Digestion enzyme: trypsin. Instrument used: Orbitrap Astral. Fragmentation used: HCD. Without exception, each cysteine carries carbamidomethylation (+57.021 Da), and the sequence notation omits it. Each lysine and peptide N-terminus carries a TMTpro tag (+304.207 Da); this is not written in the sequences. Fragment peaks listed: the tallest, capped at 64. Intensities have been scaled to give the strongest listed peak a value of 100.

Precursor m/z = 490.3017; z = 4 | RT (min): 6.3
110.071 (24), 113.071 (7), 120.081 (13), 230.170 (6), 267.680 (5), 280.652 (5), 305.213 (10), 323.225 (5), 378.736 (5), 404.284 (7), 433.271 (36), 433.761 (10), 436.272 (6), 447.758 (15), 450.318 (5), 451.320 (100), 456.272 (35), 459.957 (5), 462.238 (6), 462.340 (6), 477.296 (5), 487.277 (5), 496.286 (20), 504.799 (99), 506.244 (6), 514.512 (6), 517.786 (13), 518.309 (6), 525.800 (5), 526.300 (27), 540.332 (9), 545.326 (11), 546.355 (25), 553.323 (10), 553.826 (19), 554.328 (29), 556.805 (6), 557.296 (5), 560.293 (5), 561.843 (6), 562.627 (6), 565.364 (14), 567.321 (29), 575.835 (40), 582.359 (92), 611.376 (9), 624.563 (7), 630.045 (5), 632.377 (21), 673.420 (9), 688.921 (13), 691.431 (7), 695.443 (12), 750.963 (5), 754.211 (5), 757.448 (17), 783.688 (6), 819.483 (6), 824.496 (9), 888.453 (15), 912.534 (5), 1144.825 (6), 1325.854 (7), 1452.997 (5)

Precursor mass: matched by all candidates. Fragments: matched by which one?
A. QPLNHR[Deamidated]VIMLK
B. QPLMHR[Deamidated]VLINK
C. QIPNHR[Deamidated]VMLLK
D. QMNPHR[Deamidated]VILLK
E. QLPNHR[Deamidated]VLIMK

Selected: E, QLPNHR[Deamidated]VLIMK. Matched fragment ions of the b and y series: 8 for A, 3 for B, 7 for C, 2 for D and 11 for E.

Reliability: 90%
Ions assigned: 110.071 -> imm H, 305.213 -> cleaved tag, 433.271 -> b1, 447.758 -> b5^2+, 451.320 -> y1, 506.244 -> internal-PNHR[Deamidated], 517.786 -> b6-NH3^2+, 526.300 -> b6^2+, 546.355 -> b2, 567.321 -> b7-NH3^2+, 575.835 -> b7^2+, 582.359 -> y2, 632.377 -> b8^2+, 688.921 -> b9^2+, 695.443 -> y3, 757.448 -> b4